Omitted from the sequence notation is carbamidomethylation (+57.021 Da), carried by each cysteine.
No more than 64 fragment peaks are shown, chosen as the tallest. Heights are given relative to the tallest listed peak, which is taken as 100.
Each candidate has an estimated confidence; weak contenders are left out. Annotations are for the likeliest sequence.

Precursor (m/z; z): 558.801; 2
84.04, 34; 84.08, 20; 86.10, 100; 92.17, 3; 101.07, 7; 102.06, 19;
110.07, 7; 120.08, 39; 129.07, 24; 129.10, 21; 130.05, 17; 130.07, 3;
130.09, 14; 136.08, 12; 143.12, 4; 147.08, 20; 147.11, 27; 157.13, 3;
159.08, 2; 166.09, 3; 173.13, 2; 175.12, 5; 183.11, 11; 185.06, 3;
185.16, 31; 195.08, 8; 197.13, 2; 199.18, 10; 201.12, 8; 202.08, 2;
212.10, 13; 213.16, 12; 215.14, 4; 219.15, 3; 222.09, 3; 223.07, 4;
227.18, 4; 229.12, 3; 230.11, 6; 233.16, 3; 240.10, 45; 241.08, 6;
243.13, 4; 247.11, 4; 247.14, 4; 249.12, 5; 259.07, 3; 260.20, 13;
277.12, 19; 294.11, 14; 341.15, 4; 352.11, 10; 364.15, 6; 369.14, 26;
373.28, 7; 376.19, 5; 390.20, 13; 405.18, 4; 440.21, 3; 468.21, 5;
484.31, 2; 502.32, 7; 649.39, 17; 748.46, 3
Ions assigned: 86.10 imm(L/I), 240.10 b2, 120.08 imm(F), 84.04 a1, 147.11 y1, 369.14 b3, 129.10 y1-H2O, 84.08 imm(K-NH3), 102.06 imm(E), 277.12 FE internal, 649.39 y5, 130.09 y1-NH3, 212.10 a2, 390.20 FEL internal, 260.20 y2, 199.18 LI-CO internal, 352.11 b3-NH3, 201.12 EV-CO internal, 373.28 y3, 502.32 y4, 101.07 imm(Q), 468.21 b4, 376.19 EVF internal, 249.12 FE-CO internal, 247.14 VF internal, 227.18 LI internal, 223.07 b2-NH3, 243.13 EL internal, 215.14 EL-CO internal, 341.15 a3, 748.46 y6, 219.15 VF-CO internal, 222.09 b2-H2O, 229.12 EV internal, 440.21 a4, 484.31 y4-H2O
Sequence: (pyro)-QQEVFELIK (confidence 0.99)
Modified residues: cyclisation to pyroglutamate on the N-terminus | Theoretical neutral mass: 1115.5863 Da | Matched intensity: 70% | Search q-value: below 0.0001 | Protein match: LexA repressor (lexA, B6ENU0) | Residues: 8-16 | Species: Aliivibrio salmonicida | Precursor neutral mass: 1115.587 Da

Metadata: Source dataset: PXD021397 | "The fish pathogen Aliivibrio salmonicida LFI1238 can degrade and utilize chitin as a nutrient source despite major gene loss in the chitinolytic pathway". Sample from Aliivibrio salmonicida LFI1238. Digestion enzyme: trypsin. The instrument in this experiment was Q Exactive; ions were fragmented by HCD.